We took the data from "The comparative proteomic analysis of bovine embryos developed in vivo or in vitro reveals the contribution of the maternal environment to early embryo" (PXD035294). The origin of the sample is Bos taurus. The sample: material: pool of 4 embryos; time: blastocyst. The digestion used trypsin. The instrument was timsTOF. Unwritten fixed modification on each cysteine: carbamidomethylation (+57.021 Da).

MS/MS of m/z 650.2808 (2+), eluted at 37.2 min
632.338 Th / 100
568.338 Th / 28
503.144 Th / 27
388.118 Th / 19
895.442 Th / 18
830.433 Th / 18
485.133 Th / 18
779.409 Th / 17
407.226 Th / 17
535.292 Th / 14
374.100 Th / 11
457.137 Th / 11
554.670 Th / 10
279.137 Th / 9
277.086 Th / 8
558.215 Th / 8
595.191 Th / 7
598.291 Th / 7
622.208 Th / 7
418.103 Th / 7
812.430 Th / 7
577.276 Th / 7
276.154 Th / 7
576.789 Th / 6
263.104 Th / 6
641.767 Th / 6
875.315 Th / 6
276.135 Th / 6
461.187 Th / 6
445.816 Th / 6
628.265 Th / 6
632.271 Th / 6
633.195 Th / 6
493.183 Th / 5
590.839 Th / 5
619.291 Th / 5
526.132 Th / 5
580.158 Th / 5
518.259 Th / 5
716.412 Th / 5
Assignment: EEM(+15.99)DFPQLM(+15.99)K, probable
Calculated mass: 1298.5523 Da
Share of listed intensity explained: 49%
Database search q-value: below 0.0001
Taxon: Bos taurus
Peak identities: int(DF) (263.104) | y2-H2O (276.135) | int(EM(+15.99)) (277.086) | b3-H2O (388.118) | y3 (407.226) | b4-H2O (503.144) | y4-NH3 (518.259) | y4 (535.292) | y5 (632.338) | prec-NH3++ (641.767) | y6 (779.409) | b7-H2O (875.315)